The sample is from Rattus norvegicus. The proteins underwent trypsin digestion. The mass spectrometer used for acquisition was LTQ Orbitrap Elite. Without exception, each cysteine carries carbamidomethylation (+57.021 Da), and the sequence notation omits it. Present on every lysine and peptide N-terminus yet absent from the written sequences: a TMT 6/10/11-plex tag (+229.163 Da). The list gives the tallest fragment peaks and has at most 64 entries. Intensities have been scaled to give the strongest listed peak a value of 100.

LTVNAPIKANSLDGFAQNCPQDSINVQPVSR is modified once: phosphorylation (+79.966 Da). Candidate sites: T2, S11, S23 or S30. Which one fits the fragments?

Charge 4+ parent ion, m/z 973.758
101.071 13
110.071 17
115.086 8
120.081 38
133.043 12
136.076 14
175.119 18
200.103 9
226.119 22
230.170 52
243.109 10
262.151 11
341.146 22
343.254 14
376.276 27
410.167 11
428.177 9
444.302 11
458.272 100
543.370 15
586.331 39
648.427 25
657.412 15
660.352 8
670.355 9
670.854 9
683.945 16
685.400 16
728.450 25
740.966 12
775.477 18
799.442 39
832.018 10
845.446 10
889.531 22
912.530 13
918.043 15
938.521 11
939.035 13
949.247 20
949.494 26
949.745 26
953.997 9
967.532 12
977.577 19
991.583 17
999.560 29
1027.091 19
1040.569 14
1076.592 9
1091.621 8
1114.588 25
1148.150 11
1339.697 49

The site is S11: LTVNAPIKANS[Phospho]LDGFAQNCPQDSINVQPVSR. The assignment to S11 agrees with b8++ at 648.427, b9++ at 683.945 and b5 at 728.450, while the assignment to T2 does not. S11 fits y9 at 999.560, y10 at 1114.588 and y12 at 1339.697; the alternative, S23, fails to. The signal assigned to y4 at 458.272, y7 at 799.442 and y12 at 1339.697 is compatible with S11 and not with S30.

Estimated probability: 99%
Peak annotations: 101.071 [immonium Q] | 120.081 [immonium F] | 133.043 [immonium C(cam)] | 175.119 [y1] | 200.103 [internal-AQ] | 226.119 [internal-PQ] | 230.170 [tag ion] | 243.109 [internal-QN] | 262.151 [y2] | 341.146 [internal-PQD] | 343.254 [b1] | 428.177 [internal-PQDS] | 444.302 [b2] | 458.272 [y4] | 543.370 [b3] | 586.331 [y5] | 648.427 [b8++] | 657.412 [b4] | 670.355 [y12++] | 670.854 [y12++ iso1] | 683.945 [b9++] | 685.400 [y6] | 728.450 [b5] | 740.966 [b10++] | 775.477 [b11-H3PO4++] | 799.442 [y7] | 832.018 [b12-H3PO4++] | 889.531 [b13-H3PO4++] | 912.530 [y8] | 918.043 [b14-H3PO4++] | 938.521 [b13++] | 991.583 [b15-H3PO4++] | 999.560 [y9] | 1027.091 [b16-H3PO4++] | 1040.569 [b15++] | 1114.588 [y10] | 1148.150 [b18-H3PO4++] | 1339.697 [y12]